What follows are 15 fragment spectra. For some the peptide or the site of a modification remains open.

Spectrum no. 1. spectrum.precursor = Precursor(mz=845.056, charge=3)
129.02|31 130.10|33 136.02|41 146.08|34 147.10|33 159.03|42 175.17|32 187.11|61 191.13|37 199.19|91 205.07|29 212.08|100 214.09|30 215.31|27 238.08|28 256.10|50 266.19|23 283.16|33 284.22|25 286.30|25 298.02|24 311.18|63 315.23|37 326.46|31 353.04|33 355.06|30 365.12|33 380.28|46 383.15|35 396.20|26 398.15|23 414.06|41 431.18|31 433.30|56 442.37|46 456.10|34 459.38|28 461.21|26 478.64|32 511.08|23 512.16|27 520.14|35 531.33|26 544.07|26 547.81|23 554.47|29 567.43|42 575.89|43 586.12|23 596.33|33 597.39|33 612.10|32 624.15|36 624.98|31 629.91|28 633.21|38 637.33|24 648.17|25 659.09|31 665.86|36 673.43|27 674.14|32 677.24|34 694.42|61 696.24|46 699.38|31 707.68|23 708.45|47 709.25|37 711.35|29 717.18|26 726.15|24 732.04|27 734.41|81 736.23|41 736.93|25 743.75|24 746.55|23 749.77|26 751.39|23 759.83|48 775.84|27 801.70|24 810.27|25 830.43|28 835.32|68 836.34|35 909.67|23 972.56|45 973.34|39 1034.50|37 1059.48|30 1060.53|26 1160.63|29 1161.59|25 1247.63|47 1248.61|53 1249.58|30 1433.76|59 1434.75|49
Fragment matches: none made
Proposed sequence: no confident match

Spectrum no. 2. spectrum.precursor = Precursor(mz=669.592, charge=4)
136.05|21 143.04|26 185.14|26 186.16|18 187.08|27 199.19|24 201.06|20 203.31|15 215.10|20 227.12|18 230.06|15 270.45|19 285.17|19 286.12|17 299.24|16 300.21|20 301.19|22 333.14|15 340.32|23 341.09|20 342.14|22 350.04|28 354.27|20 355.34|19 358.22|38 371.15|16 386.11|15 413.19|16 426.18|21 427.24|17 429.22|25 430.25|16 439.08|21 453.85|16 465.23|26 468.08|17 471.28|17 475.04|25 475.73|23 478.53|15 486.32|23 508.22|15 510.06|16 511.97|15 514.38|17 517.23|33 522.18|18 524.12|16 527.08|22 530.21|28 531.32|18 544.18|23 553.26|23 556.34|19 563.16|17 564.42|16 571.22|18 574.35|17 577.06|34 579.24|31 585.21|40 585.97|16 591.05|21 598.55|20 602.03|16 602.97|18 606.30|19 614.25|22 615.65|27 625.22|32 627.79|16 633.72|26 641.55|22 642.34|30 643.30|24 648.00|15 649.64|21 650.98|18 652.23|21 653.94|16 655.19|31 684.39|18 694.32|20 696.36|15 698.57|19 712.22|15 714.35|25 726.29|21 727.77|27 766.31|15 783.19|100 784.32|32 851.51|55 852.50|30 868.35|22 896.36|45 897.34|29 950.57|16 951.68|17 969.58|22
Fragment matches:
527.08 y4
350.04 b3 +VIH
465.23 b4 +D
579.24 b5 +N
726.29 b6 +F
783.19 b7 +G
896.36 b8 +I
648.00 b12^2+
429.22 y4-H3PO4
530.21 y5-H3PO4
714.35 y7-H3PO4
851.51 y8-H3PO4
642.34 y12-H3PO4^2+
784.32 b7 isotope
852.50 y8-H3PO4 isotope
897.34 b8 isotope
Proposed sequence: VIHDNFGIVEGLMTTVHAITAT(+79.97)QK
How sure: 0.98
Close rivals: none

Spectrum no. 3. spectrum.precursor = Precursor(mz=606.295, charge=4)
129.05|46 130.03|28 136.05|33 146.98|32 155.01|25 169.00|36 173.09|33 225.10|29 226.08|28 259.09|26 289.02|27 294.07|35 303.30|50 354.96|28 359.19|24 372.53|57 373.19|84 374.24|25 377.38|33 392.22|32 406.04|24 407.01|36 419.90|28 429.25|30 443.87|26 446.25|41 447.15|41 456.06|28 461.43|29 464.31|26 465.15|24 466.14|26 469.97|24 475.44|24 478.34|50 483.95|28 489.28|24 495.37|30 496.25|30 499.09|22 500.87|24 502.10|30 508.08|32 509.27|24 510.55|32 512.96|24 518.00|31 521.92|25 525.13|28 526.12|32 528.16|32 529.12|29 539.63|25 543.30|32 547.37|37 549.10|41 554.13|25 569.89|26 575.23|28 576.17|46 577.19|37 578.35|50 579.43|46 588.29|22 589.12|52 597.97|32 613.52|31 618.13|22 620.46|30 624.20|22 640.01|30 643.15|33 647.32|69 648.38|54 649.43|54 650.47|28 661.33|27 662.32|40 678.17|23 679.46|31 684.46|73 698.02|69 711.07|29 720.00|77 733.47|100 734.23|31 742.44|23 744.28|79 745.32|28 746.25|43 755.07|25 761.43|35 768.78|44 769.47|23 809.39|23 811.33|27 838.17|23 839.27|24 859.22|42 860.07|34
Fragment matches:
146.98 y1 +K
647.32 y7
744.28 y8 +P
294.07 b2 +RH
746.25 b6
859.22 b7 +L
547.37 b9^2+ +PH
662.32 b11^2+ +TE
698.02 b12^2+ +A
733.47 b13^2+ +A
768.78 b14^2+ +A
684.46 b13-H3PO4^2+
720.00 b14-H3PO4^2+
129.05 a1 or y1-H2O
576.17 y6 or b4
745.32 y8 isotope
Proposed sequence: RHS(+79.97)DVALPHTEAAAAAPAEATAGK
How sure: 0.98
Close rivals: none

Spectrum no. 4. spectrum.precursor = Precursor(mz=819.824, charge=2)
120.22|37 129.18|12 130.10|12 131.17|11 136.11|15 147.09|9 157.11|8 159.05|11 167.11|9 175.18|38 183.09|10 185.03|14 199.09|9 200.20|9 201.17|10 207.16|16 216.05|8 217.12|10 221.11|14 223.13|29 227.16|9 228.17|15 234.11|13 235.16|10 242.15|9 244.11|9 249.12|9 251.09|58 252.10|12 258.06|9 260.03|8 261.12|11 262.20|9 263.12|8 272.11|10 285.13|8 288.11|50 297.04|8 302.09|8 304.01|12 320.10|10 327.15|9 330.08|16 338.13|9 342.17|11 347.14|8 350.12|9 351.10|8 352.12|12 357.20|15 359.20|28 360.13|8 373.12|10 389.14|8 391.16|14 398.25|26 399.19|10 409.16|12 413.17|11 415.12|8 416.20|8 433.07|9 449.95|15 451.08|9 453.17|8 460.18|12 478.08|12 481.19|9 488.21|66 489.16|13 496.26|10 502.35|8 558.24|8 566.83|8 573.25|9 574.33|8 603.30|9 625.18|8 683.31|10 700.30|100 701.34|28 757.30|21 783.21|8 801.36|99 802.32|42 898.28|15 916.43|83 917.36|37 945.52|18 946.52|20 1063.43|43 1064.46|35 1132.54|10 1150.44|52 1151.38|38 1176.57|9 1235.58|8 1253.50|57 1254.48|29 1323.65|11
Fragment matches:
175.18 y1 +R
359.20 y3 +AI
488.21 y4 +E
603.30 y5 +D
700.30 y6 +P
801.36 y7 +T
916.43 y8 +D
1063.43 y9 +F
1150.44 y10 +S
1253.50 y11 +C
157.11 y1-H2O
342.17 y3-NH3
683.31 y6-NH3
566.83 y10-H2O^2+
1235.58 y11-H2O
391.16 b4-H3PO4
478.08 b5-H3PO4
558.24 b5-H2O
625.18 b6-H3PO4
288.11 y2 or b3-H3PO4
120.22 imm F
360.13 y3 isotope
701.34 y6 isotope
802.32 y7 isotope
917.36 y8 isotope
1064.46 y9 isotope
1254.48 y11 isotope
Proposed sequence: GT(+79.97)FCSFDTPDEAIR
How sure: 0.85
Close rivals: GTFCS(+79.97)FDTPDEAIR - 0.05

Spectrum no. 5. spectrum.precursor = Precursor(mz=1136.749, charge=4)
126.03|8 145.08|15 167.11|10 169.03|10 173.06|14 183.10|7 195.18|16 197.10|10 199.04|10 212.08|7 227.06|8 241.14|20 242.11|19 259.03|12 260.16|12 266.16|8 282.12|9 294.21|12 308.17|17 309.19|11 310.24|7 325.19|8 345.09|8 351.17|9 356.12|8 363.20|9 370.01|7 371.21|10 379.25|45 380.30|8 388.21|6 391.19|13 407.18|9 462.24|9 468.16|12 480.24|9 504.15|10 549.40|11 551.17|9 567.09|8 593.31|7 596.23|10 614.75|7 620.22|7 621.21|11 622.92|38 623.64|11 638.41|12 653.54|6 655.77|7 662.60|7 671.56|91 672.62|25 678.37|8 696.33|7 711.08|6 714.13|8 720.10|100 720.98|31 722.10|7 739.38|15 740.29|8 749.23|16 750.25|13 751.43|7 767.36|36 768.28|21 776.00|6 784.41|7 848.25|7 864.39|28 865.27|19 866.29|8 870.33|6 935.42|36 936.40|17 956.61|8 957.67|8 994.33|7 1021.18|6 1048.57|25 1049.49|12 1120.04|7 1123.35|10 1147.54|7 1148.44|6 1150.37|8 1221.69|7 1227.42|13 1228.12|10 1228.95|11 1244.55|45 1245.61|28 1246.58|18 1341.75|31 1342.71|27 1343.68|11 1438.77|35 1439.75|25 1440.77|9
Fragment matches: none made
Proposed sequence: no peptide assigned

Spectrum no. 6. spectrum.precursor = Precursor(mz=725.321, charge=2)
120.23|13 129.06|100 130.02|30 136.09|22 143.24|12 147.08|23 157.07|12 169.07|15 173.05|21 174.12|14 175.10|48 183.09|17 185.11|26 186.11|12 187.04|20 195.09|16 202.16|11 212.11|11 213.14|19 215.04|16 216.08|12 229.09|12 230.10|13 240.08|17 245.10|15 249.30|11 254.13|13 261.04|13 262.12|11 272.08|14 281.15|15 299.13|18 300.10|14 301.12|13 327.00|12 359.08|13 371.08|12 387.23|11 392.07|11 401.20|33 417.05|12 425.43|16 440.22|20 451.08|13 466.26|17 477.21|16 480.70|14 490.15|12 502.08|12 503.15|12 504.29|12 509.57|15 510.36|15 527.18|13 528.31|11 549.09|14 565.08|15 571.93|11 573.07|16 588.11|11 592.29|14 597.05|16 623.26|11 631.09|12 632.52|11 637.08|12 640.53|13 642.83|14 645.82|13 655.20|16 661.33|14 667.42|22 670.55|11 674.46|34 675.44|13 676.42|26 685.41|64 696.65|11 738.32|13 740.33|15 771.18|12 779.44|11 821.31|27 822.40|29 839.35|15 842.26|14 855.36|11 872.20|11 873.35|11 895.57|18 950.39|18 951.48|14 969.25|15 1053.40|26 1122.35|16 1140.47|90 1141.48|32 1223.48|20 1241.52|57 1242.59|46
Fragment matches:
175.10 y1 +R
401.20 y3 +IL
674.46 y6 +TGD
821.31 y7 +F
950.39 y8 +E
1053.40 y9 +C
527.18 y9^2+
661.33 y11^2+ +TS(+79.97)
230.10 b2 +KT
157.07 y1-H2O
1122.35 y10-H3PO4
1223.48 y11-H3PO4
212.11 b2-H2O
299.13 b3-H3PO4
202.16 a2
676.42 parent-H3PO4^2+
675.44 y6 isotope
951.48 y8 isotope
Proposed sequence: KTS(+79.97)CEFTGDILR
How sure: 0.90
Close rivals: KT(+79.97)SCEFTGDILR - 0.10

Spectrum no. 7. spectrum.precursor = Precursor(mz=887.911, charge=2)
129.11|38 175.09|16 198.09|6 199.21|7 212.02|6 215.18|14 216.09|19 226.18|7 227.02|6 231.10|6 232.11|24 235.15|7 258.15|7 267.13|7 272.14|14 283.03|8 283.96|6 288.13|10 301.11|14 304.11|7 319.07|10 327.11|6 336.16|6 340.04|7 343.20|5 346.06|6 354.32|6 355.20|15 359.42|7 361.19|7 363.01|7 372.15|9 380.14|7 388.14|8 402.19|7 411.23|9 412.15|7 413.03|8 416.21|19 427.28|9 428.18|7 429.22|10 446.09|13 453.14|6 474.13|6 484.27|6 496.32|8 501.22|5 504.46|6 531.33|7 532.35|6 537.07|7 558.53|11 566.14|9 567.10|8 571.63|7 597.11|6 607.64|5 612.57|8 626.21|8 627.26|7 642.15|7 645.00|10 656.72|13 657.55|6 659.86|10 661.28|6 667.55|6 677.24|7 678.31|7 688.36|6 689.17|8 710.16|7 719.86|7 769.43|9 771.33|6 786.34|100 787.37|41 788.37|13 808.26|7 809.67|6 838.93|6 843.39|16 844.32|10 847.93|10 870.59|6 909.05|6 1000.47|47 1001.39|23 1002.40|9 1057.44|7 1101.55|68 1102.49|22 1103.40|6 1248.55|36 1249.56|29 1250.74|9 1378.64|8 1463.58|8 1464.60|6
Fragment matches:
175.09 y1 +R
288.13 y2 +I
416.21 y3 +Q
786.34 y7
1000.47 y9 +IT
1101.55 y10 +T
1248.55 y11 +F
232.11 b2 +CK
769.43 y7-NH3
215.18 b2-NH3
301.11 b3-H3PO4
429.22 b4-H3PO4
677.24 b6-H3PO4
446.09 b8-H3PO4^2+
689.17 y6 or y12^2+
787.37 y7 isotope
1001.39 y9 isotope
1102.49 y10 isotope
1249.56 y11 isotope
Proposed sequence: CKS(+79.97)QFTITPGSEQIR
How sure: 0.50
Close rivals: CKSQFTIT(+79.97)PGSEQIR - 0.40; CKSQFT(+79.97)ITPGSEQIR - 0.10

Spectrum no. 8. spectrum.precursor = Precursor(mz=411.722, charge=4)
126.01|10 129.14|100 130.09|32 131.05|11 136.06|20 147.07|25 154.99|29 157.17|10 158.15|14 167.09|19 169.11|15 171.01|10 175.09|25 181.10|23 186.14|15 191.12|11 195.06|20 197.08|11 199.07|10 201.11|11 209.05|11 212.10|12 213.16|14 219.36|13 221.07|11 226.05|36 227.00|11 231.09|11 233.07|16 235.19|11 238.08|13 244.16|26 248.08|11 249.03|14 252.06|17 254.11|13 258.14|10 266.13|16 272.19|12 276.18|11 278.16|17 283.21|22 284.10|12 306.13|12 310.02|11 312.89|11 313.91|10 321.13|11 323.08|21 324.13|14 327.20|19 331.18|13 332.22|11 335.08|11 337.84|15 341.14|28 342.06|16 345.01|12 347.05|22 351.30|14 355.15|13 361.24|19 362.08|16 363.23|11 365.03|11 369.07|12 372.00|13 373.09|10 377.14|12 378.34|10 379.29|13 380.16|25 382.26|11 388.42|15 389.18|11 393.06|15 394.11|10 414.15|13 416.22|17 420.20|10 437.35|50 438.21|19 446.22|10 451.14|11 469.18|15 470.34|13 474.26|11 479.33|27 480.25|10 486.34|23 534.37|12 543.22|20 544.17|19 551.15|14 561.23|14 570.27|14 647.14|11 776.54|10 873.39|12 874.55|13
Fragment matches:
147.07 y1 +K
331.18 y3 +PS
874.55 y7
186.14 b2 +KG
283.21 b3 +P
380.16 b4 +P
479.33 b5 +V
129.14 y1-H2O
414.15 y4-H3PO4
158.15 a2
437.35 y8-H3PO4^2+ or y7^2+
480.25 b5 isotope
Proposed sequence: KGPPVPPPPKHT(+79.97)PSK
How sure: 0.75
Close rivals: KGPPVPPPPKHTPS(+79.97)K - 0.20

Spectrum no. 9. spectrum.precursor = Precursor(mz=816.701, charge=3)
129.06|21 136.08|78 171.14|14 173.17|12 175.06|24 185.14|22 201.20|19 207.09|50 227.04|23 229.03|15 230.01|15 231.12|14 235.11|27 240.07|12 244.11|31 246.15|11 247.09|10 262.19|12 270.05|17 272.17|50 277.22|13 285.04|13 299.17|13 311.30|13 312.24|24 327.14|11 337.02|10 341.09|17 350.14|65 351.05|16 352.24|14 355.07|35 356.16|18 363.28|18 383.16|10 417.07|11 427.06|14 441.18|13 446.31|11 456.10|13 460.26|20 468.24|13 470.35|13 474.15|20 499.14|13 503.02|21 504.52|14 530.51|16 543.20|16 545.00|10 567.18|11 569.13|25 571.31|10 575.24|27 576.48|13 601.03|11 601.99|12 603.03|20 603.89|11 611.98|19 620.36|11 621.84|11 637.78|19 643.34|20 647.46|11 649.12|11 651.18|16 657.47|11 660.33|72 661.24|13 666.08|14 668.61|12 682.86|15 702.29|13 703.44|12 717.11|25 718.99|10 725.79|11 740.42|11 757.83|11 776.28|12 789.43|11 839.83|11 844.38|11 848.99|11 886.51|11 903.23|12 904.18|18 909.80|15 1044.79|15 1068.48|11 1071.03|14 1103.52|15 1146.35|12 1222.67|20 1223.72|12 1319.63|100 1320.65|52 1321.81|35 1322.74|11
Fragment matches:
175.06 y1 +R
246.15 y2 +A
460.26 y4 +TI
575.24 y5 +D
1222.67 y11
611.98 y11^2+
1319.63 y12 +P
660.33 y12^2+
717.11 y13^2+ +L
235.11 b2 +YA
350.14 b3 +D
657.47 b11^2+
886.51 y8-NH3
207.09 a2
136.08 imm Y
351.05 b3 isotope
1223.72 y11 isotope
1320.65 y12 isotope
Proposed sequence: YADLT(+79.97)EDQLPSCESLKDTIAR
How sure: 0.99
Close rivals: none

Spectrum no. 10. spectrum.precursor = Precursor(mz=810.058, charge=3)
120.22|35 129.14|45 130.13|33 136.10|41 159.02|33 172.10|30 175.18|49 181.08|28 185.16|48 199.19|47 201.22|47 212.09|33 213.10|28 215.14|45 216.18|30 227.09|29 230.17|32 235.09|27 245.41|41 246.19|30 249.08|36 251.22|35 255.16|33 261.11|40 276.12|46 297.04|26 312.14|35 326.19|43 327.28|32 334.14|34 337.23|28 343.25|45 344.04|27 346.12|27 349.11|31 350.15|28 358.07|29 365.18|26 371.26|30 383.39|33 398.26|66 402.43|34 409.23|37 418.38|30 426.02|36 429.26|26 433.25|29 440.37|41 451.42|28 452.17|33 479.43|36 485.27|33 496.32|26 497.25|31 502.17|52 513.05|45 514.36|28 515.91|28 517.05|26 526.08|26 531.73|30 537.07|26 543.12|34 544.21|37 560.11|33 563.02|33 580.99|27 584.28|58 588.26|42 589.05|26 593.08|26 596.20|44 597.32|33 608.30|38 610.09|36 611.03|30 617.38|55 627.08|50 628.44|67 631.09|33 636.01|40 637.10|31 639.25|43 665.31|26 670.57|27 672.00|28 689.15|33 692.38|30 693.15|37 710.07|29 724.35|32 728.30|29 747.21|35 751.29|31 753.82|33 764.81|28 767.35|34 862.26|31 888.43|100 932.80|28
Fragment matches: none made
Proposed sequence: no confident match

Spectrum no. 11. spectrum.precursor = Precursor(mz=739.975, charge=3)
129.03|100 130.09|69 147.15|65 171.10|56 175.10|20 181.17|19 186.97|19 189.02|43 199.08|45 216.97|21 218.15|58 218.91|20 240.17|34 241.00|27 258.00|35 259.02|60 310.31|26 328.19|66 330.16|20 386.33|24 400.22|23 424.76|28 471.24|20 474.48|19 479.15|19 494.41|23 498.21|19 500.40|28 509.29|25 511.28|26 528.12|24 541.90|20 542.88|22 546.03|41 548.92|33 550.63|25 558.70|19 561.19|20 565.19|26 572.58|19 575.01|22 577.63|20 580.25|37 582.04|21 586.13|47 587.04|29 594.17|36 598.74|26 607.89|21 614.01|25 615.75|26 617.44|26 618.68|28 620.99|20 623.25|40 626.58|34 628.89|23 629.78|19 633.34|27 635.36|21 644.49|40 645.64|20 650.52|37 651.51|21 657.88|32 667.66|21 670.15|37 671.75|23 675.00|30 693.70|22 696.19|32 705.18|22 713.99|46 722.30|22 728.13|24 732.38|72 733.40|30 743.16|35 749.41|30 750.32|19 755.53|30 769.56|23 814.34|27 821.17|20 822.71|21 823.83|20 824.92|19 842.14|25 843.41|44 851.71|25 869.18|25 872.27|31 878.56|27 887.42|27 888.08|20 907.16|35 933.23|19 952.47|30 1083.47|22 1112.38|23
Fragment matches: none made
Proposed sequence: not identified

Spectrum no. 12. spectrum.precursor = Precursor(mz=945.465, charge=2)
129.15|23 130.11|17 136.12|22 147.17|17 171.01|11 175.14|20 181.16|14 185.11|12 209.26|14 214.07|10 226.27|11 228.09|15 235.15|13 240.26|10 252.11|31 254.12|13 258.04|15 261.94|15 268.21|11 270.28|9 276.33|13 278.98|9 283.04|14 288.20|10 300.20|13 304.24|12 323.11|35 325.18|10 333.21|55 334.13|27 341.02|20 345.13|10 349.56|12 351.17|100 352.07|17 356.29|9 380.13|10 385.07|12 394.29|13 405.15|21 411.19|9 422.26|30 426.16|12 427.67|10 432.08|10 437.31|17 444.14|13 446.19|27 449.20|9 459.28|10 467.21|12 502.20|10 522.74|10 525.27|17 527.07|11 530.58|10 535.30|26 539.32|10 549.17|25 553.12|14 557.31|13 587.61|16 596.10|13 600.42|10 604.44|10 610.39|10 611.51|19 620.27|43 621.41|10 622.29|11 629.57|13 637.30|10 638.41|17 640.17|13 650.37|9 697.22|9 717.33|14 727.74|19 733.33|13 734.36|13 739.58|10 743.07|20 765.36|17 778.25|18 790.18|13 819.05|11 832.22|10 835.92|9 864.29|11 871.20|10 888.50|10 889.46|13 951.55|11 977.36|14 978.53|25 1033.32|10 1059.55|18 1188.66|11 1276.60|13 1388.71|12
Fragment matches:
147.17 y1 +K
333.21 y3 +GE
446.19 y4 +I
549.17 y5 +C
620.27 y6 +A
889.46 y9 +GVI
1188.66 y12 +EGL
214.07 b2 +VN
351.17 b3 +H
422.26 b4 +A
535.30 b5 +L
405.15 b4-NH3
323.11 a3
394.29 a4
733.33 y7 or b7-H3PO4
1059.55 y11 or b11-H3PO4
352.07 b3 isotope
621.41 y6 isotope
Proposed sequence: VNHALS(+79.97)EGLGVIACIGEK
How sure: 0.99
Close rivals: none

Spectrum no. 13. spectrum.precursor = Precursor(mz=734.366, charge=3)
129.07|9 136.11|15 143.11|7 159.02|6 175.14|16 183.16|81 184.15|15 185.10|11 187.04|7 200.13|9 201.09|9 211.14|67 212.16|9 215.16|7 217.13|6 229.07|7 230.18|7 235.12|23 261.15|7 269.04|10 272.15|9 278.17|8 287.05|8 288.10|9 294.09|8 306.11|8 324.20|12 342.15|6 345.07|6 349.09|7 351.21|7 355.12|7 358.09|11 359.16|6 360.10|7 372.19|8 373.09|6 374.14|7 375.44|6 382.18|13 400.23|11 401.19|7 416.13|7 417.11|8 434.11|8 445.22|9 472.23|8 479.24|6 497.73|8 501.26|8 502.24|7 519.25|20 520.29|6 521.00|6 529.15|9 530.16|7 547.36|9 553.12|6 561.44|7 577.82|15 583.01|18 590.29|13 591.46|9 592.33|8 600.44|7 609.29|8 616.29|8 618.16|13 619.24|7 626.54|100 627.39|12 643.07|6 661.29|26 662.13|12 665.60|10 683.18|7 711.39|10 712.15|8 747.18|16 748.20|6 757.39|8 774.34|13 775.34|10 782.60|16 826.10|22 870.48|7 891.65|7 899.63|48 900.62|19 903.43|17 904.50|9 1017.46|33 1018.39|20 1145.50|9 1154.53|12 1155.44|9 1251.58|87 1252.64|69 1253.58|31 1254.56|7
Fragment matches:
175.14 y1 +R
278.17 y2 +C
519.25 y4 +QI
590.29 y5 +A
661.29 y6 +A
774.34 y7 +I
903.43 y8 +E
1017.46 y9 +N
1154.53 y10 +H
1251.58 y11 +P
626.54 y11^2+
711.39 y13^2+ +GL
747.18 y14^2+ +A
782.60 y15^2+ +A
211.14 b2 +IP
324.20 b3 +I
261.15 y2-NH3
374.14 y3-NH3
501.26 y4-H2O
665.60 b13-H3PO4^2+
183.16 a2
577.82 y10^2+ or y16^3+
757.39 y7-NH3 or b15-H3PO4^2+
520.29 y4 isotope
662.13 y6 isotope
904.50 y8 isotope
1018.39 y9 isotope
1155.44 y10 isotope
1252.64 y11 isotope
Proposed sequence: IPIFS(+79.97)AAGLPHNEIAAQICR
How sure: 0.99
Close rivals: none

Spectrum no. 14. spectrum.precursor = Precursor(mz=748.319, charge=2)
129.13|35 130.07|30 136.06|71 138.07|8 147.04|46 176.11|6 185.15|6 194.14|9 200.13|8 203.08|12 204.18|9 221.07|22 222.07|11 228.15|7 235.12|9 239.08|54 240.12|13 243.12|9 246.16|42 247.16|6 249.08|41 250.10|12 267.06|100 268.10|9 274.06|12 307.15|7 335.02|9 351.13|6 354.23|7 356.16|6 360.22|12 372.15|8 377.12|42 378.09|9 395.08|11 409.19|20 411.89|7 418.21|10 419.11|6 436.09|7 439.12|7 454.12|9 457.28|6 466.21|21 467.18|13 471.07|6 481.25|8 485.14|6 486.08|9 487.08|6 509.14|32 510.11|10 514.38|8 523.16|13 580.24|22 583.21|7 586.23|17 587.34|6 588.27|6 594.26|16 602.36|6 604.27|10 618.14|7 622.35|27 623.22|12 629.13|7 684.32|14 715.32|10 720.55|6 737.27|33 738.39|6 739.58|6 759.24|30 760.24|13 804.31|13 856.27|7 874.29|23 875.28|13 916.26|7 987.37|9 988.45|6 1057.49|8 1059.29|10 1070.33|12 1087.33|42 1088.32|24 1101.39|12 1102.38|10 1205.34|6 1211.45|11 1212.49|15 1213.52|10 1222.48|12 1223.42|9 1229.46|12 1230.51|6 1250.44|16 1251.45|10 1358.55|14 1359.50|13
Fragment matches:
147.04 y1 +K
509.14 y4 +M(+15.99)SQ
622.35 y5 +L
1101.39 y9
239.08 b2 +S(+79.97)A
395.08 b4 +VG
874.29 b8
987.37 b9 +L
129.13 y1-H2O
604.27 y5-H2O
221.07 b2-H2O
377.12 b4-H2O
856.27 b8-H2O
580.24 y11-H3PO4^2+ or y10^2+
378.09 b4-H2O isotope
510.11 y4 isotope
623.22 y5 isotope
875.28 b8 isotope
988.45 b9 isotope
1102.38 y9 isotope
Proposed sequence: S(+79.97)AVGS(+79.97)AQLLM(+15.99)SQK
How sure: 0.95
Close rivals: none

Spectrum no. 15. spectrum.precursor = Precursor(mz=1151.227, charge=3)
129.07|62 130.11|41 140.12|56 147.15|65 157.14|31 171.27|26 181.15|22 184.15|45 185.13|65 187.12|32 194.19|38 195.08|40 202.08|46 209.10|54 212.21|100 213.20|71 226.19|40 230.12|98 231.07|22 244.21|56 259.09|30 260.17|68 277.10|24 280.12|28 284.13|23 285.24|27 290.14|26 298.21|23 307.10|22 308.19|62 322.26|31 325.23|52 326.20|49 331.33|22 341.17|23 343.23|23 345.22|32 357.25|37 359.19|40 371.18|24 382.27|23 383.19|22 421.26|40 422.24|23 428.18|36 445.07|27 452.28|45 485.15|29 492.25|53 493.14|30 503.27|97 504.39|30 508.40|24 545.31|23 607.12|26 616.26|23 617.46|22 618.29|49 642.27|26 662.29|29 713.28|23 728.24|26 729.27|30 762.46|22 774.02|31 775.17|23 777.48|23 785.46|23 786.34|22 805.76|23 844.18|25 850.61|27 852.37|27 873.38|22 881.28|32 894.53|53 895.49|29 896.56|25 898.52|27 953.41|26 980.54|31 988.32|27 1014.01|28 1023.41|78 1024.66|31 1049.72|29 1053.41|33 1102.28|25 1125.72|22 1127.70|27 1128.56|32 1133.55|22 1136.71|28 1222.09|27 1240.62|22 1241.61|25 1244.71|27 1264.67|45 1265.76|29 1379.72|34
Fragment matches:
147.15 y1 +K
260.17 y2 +L
359.19 y3 +V
503.27 y5 +GS
618.29 y6 +D
894.53 y8 +FE
1023.41 y9 +E
1264.67 y11 +KL
1379.72 y12 +D
953.41 y17^2+
230.12 b2 +QT
343.23 b3 +I
774.02 b15^2+
129.07 y1-H2O
382.27 b4-H2O
1240.62 b13-H3PO4
202.08 a2
504.39 y5 isotope
895.49 y8 isotope
1265.76 y11 isotope
Proposed sequence: QTIGNSCGT(+79.97)IGLIHAVANNQDKLEFEDGSVLK
How sure: 0.50
Close rivals: QTIGNS(+79.97)CGTIGLIHAVANNQDKLEFEDGSVLK - 0.50

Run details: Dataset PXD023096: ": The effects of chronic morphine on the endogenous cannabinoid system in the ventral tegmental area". The sample was sourced from Rattus norvegicus. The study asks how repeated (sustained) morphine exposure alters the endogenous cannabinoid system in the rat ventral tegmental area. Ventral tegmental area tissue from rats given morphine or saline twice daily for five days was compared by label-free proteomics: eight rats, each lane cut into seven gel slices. Acquisition instrument: Orbitrap Fusion Lumos. The fragment scans are low resolution (about ±0.5 m/z).